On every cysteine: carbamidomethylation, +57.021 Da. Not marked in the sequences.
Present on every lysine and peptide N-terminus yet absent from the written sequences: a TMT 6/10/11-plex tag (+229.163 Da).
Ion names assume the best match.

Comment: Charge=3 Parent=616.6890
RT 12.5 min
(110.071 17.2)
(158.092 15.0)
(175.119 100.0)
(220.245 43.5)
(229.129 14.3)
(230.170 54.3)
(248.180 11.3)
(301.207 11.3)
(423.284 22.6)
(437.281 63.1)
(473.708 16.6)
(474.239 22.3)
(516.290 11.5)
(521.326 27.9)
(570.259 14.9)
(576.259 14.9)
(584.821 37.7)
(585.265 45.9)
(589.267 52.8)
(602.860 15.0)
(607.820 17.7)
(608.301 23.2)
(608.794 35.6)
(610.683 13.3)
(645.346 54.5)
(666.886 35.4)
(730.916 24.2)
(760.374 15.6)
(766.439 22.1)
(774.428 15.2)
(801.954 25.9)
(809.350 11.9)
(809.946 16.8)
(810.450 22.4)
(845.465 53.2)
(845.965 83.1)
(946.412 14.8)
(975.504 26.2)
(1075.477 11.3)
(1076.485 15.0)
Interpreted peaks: 158.092 (y1-NH3); 175.119 (y1); 229.129 (y2-NH3); 230.170 (whole tag); 301.207 (b1); 437.281 (b4(2+)); 521.326 (b6(2+)); 602.860 (b7(2+)); 610.683 (prec-H2O(3+)); 666.886 (b8(2+)); 730.916 (b9(2+)); 766.439 (b10(2+)); 774.428 (y12(2+)); 801.954 (b11(2+)); 975.504 (y9)
Possible peptides:
1. ASQKPAYQQAAAR | confident
PTMs: only the fixed ones; Chemical formula: C75[13C]8H136N22[15N]2O23; Precursor mass error: +1.8 ppm; Share of listed intensity explained: 40%; Cleavages seen: 9 of 12; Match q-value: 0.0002; Species: Oceanidesulfovibrio marinus; Residues the ladder does not order: S2-K4, P5-A6
Probably co-isolated: EDDGYHLR (2+), giving 474.239 (b2); 589.267 (b3); 645.346 (y5); 760.374 (y6); 809.350 (b5); 946.412 (b6)

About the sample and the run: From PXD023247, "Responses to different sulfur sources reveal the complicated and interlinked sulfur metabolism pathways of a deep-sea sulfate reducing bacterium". The sample under study is from Oceanidesulfovibrio marinus. Conditions of this sample: run type: fraction series; strain: CS1; material: cells. Proteolytic enzyme: trypsin. These are HCD spectra acquired on Q Exactive Plus.